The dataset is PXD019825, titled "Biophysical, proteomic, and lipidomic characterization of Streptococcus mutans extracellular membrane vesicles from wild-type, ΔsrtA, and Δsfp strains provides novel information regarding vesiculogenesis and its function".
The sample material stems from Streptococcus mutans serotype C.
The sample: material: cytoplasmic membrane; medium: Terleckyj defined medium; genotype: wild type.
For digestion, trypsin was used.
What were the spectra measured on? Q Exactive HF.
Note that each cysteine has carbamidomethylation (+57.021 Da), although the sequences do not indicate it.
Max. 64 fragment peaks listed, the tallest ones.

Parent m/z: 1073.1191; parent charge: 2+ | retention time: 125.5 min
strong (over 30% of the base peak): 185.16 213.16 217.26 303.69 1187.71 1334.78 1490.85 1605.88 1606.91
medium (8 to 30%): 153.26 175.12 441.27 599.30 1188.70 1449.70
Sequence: IVLDVDGVFLPFELTAIKR (prob. 90%)
Modified residues: none; Error: -0.4 ppm; Bonds covered: 7 of 18; From protein: Preprotein translocase subunit YajC (yajC, A0AAX1K299); Residues: 63-81; Taxon: Streptococcus mutans
Annotation: {"175.12": "y1", "1187.71": "y10", "1334.78": "y11", "1490.85": "y13", "1605.88": "y14", "213.16": "b2", "441.27": "b4", "185.16": "a2"}